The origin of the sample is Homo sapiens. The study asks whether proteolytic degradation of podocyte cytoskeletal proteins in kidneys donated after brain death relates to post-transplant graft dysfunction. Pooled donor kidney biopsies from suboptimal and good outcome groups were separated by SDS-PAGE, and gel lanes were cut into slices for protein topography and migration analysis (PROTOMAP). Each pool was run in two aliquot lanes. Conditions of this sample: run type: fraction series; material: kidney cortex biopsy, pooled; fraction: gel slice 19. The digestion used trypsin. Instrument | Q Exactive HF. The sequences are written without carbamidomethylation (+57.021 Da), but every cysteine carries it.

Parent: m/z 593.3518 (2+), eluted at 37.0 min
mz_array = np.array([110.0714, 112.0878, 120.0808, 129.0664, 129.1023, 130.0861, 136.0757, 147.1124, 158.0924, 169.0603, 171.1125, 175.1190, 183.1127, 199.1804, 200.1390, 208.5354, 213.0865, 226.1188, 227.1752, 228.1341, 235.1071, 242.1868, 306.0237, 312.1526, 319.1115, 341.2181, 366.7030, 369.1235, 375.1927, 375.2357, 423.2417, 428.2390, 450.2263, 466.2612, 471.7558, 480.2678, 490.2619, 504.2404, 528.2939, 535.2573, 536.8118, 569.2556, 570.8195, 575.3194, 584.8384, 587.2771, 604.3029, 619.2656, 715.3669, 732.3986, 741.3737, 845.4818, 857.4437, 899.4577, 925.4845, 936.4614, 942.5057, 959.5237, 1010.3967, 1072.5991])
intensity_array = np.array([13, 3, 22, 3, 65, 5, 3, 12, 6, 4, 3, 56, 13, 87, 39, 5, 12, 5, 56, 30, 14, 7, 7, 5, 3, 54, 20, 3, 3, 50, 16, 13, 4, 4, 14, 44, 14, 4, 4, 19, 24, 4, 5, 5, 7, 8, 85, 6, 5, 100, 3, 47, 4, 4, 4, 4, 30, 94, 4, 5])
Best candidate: LLNLKNDSLR
Confidence in the match: 0.99
Also possible: n/a
Mods: none; Chemical formula: C51H92N16O16; Explained intensity: 76%; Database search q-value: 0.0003
Interpreted peaks: y1 175.1190; y3 375.2357; y4 490.2619; y5 604.3029; y6 732.3986; y6^2 366.7030; y7 845.4818; y7^2 423.2417; y8 959.5237; y8^2 480.2678; y9 1072.5991; y9^2 536.8118; b2 227.1752; b3 341.2181; y1-NH3 158.0924; y5-NH3 587.2771; y6-NH3 715.3669; y8-NH3 942.5057; y8-NH3^2 471.7558; y9-NH3^2 528.2939; a2 199.1804; precursor-NH3^2 584.8384; int. LN-CO 200.1390; int. LN 228.1341; int. LK 242.1868; imm R-NH3 112.0878